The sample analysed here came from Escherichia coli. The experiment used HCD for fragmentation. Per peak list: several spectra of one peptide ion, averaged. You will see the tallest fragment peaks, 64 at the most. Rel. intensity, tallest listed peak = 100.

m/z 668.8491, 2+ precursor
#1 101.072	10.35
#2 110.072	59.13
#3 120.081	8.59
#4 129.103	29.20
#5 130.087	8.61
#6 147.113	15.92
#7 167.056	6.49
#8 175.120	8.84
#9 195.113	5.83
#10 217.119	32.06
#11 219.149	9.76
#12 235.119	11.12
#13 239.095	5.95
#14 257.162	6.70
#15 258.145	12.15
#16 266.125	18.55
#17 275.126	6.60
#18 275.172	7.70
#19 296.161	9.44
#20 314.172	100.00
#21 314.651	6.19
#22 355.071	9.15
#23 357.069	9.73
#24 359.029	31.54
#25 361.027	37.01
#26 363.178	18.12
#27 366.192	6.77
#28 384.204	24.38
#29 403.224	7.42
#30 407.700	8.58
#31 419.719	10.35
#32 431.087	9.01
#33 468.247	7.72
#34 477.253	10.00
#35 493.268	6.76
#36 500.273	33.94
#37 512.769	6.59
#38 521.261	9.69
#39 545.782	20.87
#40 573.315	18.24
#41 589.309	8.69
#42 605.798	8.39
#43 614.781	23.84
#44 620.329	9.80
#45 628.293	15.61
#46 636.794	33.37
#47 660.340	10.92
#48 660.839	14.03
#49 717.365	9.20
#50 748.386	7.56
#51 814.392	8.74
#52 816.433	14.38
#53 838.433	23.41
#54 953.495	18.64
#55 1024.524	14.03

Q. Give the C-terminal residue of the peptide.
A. Lysine [K].

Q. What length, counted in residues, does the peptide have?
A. It contains 10 residues.

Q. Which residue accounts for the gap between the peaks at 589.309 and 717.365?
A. The gap is 128.056, which matches glutamine (Q), residue mass 128.059.

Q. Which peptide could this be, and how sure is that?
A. VFHHVQWQQK
Reliability: 99%

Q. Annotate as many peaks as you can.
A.
147.11  y1
275.17  y2
403.22  y3
589.31  y4
717.37  y5
816.43  y6
953.50  y7
477.25  y7++
545.78  y8++
384.20  b3
521.26  b4
620.33  b5
748.39  b6
129.10  y1-H2O
130.09  y1-NH3
257.16  y2-H2O
258.15  y2-NH3
366.19  b3-H2O
219.15  a2
493.27  a4
660.34  precursor-NH3++
101.07  Q immonium
110.07  H immonium
120.08  F immonium
660.84  precursor-NH3++ M+1

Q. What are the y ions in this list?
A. y1, y2, y3, y4, y5, y6, y7 and y8.